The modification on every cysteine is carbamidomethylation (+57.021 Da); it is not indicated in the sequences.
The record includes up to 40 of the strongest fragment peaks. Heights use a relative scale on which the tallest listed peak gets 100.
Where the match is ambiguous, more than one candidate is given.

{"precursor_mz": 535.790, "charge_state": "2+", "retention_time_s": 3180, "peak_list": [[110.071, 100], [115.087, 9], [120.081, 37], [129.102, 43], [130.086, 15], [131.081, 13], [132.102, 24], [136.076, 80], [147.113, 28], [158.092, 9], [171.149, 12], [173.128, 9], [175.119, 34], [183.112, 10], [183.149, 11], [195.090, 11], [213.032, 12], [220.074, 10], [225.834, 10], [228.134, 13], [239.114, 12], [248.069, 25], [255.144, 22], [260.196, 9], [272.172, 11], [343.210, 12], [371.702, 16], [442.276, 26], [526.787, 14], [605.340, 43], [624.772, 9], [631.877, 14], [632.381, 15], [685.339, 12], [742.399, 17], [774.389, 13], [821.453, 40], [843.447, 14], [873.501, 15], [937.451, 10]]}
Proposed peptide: LNTHYVAPR (0.99)
Mods: none
Monoisotopic mass: 1069.5669 Da
Backbone bonds with an ion: 7 of 8
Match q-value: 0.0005
Neutral mass: 1069.565 Da
Fragment annotation: 110.071 H immonium | 136.076 Y immonium | 605.340 y5+ | 175.119 y1+ | 442.276 y4+ | 255.144 y2-NH3+ | 742.399 y6+ | 371.702 y6++ | 843.447 y7+ | 526.787 precursor-H2O++ | 228.134 b2+ | 239.114 internal TH | 343.210 y3+ | 272.172 y2+ | 158.092 y1-NH3+

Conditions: The material is from Homo sapiens. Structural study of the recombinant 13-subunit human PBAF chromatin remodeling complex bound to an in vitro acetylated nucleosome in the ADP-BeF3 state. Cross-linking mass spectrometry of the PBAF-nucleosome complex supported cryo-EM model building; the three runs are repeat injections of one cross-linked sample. Enzyme: trypsin. Tandem mass spectra were obtained on Q Exactive by means of HCD fragmentation.